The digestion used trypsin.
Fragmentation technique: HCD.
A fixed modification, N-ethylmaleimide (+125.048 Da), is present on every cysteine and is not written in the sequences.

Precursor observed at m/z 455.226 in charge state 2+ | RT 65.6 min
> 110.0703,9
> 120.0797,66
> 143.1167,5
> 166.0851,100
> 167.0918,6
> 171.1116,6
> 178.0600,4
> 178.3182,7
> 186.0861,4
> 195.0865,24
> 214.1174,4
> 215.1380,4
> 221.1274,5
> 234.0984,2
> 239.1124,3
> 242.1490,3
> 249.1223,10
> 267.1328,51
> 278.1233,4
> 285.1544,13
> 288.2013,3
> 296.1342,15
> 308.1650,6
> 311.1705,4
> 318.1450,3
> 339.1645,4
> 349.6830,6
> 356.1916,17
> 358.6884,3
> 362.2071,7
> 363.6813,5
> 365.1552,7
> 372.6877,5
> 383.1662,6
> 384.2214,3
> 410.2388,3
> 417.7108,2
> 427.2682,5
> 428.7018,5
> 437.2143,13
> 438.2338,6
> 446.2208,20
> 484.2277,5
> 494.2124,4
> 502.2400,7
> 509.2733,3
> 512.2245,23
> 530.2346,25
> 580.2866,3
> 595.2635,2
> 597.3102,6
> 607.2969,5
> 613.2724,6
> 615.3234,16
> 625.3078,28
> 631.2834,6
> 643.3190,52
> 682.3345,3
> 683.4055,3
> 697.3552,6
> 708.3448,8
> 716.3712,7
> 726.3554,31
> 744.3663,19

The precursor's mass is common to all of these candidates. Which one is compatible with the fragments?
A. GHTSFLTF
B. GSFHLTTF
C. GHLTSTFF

A

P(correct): 99%
Ions assigned: y1+ = 166.0851; y2+ = 267.1328; b2+ = 195.0865; b3+ = 296.1342; b4+ = 383.1662; b5+ = 530.2346; b6+ = 643.3190; b7+ = 744.3663; b7++ = 372.6877; y2-H2O+ = 249.1223; y3-H2O+ = 362.2071; y4-H2O+ = 509.2733; y6-H2O+ = 697.3552; y7-H2O++ = 417.7108; b3-H2O+ = 278.1233; b4-H2O+ = 365.1552; b5-H2O+ = 512.2245; b6-H2O+ = 625.3078; b7-H2O+ = 726.3554; b7-H2O++ = 363.6813; a2+ = 167.0918; a5+ = 502.2400; a6+ = 615.3234; a7+ = 716.3712; precursor-H2O++ = 446.2208; LT internal = 215.1380; HT internal = 239.1124; immonium H = 110.0703; immonium F = 120.0797